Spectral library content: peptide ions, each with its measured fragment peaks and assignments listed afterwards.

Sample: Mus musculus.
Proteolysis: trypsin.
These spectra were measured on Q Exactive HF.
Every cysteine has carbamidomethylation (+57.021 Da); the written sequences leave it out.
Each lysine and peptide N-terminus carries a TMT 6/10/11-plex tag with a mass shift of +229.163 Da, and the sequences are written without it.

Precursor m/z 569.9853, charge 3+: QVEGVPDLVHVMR
- 120.081/2639
- 136.076/2683
- 158.093/865 y1-NH3
- 175.119/4182 y1
- 185.092/1333 PD-CO internal
- 188.160/862
- 209.140/2085 VH-CO internal
- 212.546/1121
- 213.087/5166 PD internal
- 230.170/8022 tag ion
- 237.135/3447 VH internal
- 248.181/1256
- 262.151/3308
- 271.647/1597 y4 2+
- 306.159/1383 y2
- 326.171/1516 PDL internal
- 330.234/1768 a1
- 350.164/748
- 358.229/7007 b1
- 376.276/2715
- 377.238/748
- 405.228/2080 y3
- 429.303/1321 a2
- 457.297/3955 b2
- 525.260/1189 y4-NH3
- 535.320/739
- 542.287/4282 y4
- 557.341/931
- 558.344/981 a3
- 562.298/778 PDLVH internal
- 586.340/4744 b3
- 641.355/2408 y5
- 643.361/10000 b4
- 698.382/760
- 714.435/2262 a5
- 742.430/2150 b5
- 754.439/2554 y6
- 869.466/1951 y7
- 954.510/1158 b7
- 966.520/1884 y8
Estimated probability: 0.99

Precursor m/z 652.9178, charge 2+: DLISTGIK
- 120.081/1465
- 136.076/1052
- 141.103/711
- 169.098/703
- 175.119/1065
- 176.160/678
- 188.160/1188
- 201.124/406 IS internal
- 212.258/1135
- 212.264/474
- 228.098/393
- 230.171/10000 tag ion
- 248.181/2552
- 273.213/1355
- 343.255/418
- 345.198/4448 b1
- 376.276/4940 y1
- 393.233/523
- 430.287/1602 a2
- 457.297/421
- 458.282/3352 b2
- 489.361/563 y2
- 523.346/792
- 530.361/1084
- 543.371/835 a3
- 546.382/1291 y3
- 571.366/1801 b3
- 574.304/483
- 622.412/420
- 643.908/430 prec-H2O 2+
- 647.320/597
- 647.430/773 y4
- 658.399/765 b4
- 704.343/723
- 734.462/1640 y5
- 759.447/397 b5
- 816.467/733 b6
- 847.545/401 y6
- 960.629/404 y7
- 1147.694/640
Estimated probability: 0.90

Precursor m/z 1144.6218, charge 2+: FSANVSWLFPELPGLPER
- 120.081/928 Imm-F
- 138.055/939
- 155.081/839 PG internal
- 159.092/1643 Imm-W
- 175.119/3396 y1
- 183.149/837
- 188.160/1313
- 199.108/1356 PE-CO internal
- 227.103/3740 PE internal
- 230.170/10000 tag ion
- 244.129/1121
- 255.097/3347
- 268.166/1220 LPG internal
- 340.187/2668 PEL internal
- 341.182/1069
- 349.244/2013 a1
- 368.182/2172
- 377.238/3203 b1
- 384.188/3601 y3-NH3
- 401.214/1858 y3
- 436.276/1403 a2
- 464.270/3787 b2
- 507.313/1128 a3
- 535.308/2759 b3
- 621.356/1429 a4
- 649.351/6572 b4
- 651.346/950 y6-NH3
- 668.372/2837 y6
- 720.424/1376 a5
- 748.419/2539 b5
- 781.456/2783 y7
- 817.441/1334 b6-H2O
- 835.451/3411 b6
- 993.536/1013 a7
- 1003.518/934 b7-H2O
- 1007.553/2397 y9
- 1021.531/1048 b7
- 1155.624/848
- 1541.818/970
- 2132.103/947
Estimated probability: 0.99